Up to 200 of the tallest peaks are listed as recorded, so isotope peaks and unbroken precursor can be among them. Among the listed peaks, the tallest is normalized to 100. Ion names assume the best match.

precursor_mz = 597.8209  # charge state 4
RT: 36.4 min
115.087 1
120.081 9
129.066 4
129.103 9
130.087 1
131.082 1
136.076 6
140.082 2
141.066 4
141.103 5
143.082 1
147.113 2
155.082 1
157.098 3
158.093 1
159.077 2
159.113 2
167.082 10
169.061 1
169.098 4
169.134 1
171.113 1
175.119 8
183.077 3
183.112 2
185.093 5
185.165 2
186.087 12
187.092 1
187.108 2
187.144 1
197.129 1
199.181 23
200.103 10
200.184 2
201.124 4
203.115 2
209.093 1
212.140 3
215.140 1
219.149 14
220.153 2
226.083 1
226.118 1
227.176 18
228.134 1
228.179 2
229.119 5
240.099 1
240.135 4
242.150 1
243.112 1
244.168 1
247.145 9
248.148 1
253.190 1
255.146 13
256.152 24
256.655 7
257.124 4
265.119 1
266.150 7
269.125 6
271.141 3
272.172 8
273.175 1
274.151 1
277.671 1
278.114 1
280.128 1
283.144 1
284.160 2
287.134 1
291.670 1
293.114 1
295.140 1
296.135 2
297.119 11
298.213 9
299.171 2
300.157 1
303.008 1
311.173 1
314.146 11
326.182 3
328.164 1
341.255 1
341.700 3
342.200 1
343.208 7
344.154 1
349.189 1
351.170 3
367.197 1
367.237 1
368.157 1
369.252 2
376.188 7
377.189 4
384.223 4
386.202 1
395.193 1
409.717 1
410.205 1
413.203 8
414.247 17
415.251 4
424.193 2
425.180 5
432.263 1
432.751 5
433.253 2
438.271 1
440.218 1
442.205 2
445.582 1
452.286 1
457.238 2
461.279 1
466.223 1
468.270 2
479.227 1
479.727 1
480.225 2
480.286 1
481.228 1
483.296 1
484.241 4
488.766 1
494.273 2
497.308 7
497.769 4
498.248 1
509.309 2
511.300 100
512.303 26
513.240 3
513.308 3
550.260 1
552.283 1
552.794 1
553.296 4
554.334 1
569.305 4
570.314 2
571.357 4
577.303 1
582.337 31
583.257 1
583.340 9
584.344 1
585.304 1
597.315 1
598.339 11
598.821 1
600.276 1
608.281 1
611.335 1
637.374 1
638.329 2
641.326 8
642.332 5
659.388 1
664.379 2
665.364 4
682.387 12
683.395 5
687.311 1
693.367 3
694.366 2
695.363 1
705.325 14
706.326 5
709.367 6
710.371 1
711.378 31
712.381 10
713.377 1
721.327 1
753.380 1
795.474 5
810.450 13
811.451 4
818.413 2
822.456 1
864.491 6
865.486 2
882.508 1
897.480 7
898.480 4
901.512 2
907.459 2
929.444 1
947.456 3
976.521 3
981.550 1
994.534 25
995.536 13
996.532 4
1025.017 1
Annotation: int AA-CO = 115.087; int GA = 129.066; int SA-CO = 131.082; int SA-H2O = 141.066; int AP-CO = 141.103; int AA = 143.082; int PS-CO = 157.098; y1-NH3 = 158.093; int SA = 159.077; int SV-CO = 159.113; int PS-H2O = 167.082; int AP = 169.098; y1 = 175.119; int LS-H2O = 183.112; int PS = 185.093; int QG = 186.087; int QG 13C = 187.092; int SV = 187.108; a2 = 199.181; int AQ = 200.103; a2 13C = 200.184; int LS = 201.124; int QP = 226.118; b2 = 227.176; b2 13C = 228.179; int VE = 229.119; int APA = 240.135; int QL = 242.150; int QGG = 243.112; y2-NH3 = 255.146; y5²⁺ = 256.152; y5²⁺ 13C = 256.655; int AQG = 257.124; int PSV-H2O = 266.150; int SAQ-H2O = 269.125; int AAQ = 271.141; y2 = 272.172; y2 13C = 273.175; int PSV = 284.160; int SAQ = 287.134; y6²⁺ = 291.670; b3 = 298.213; int GQL = 299.171; int VEA = 300.157; int APAA = 311.173; int QGQ = 314.146; y3-NH3 = 326.182; int AAQG = 328.164; a4 = 341.255; y3 = 343.208; int SAQG = 344.154; b4 = 369.252; int LAAQ = 384.223; int GQLS = 386.202; int PSVE = 413.203; y4 = 414.247; y4 13C = 415.251; b5-NH3 = 480.286; int PSVEA = 484.241; y10-H2O²⁺ = 488.766; y5-NH3 = 494.273; b5 = 497.308; y10²⁺ = 497.769; y5 = 511.300; y5 13C = 512.303; y5 13C2 = 513.308; y11-H2O²⁺ = 552.794; b6 = 554.334; y6 = 582.337; y6 13C = 583.340; y6 13C2 = 584.344; b7-H2O = 664.379; b7-NH3 = 665.364; b7 = 682.387; b7 13C = 683.395; y7-H2O = 693.367; y7-H2O 13C = 694.366; y7-H2O 13C2 = 695.363; y15-H2O²⁺ = 709.367; y7 = 711.378; y7 13C = 712.381; b8 = 795.474; y8 = 810.450; y8 13C = 811.451; b9-H2O = 864.491; b9 = 882.508; y9 = 897.480; y9 13C = 898.480; y10-H2O = 976.521; y10 = 994.534; y10 13C = 995.536; y10 13C2 = 996.532
Peptide call: ILAAQGQLSAQGGAQPSVEAPAAPR
Confidence: near certain
Elemental formula: C102H170N32O34
Error: -0.5 ppm
Explained intensity: 71%
Species: Homo sapiens

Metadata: Sample: Homo sapiens. Proteins were cut into peptides with trypsin. Fragmented by HCD.